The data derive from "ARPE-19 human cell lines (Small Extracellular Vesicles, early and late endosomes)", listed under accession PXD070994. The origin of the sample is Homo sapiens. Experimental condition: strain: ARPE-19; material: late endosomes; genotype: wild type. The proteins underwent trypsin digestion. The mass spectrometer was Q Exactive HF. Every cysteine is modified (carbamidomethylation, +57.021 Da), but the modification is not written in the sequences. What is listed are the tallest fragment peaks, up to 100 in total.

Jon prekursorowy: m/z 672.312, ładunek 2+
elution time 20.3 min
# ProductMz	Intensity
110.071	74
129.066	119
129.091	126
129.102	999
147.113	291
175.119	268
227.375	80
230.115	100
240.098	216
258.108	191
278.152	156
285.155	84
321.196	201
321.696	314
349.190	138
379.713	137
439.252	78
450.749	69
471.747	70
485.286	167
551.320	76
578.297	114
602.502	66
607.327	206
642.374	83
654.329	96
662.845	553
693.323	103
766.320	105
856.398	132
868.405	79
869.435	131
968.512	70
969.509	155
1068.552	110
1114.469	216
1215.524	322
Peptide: KTEEYDTQAMK
ID confidence: very strong, 99%
Chemical formula: C56H90N14O22S
Calculated monoisotopic mass: 1342.6075 Da
Intensity explained: 38%
Cleavages seen: 7 of 10
Source protein: Lipid scramblase CLPTM1L (CLPTM1L, Q96KA5)
Species: Homo sapiens
Observed mass: 1342.609 Da
Order taken from the database: E3-Y5, T7-Q8
Peak labels: 129.102: y1-H2O, 147.113: y1, 278.152: y2, 349.190: y3, 578.297: y5, 693.323: y6, 766.320: b6, 1114.469: y9, 1215.524: y10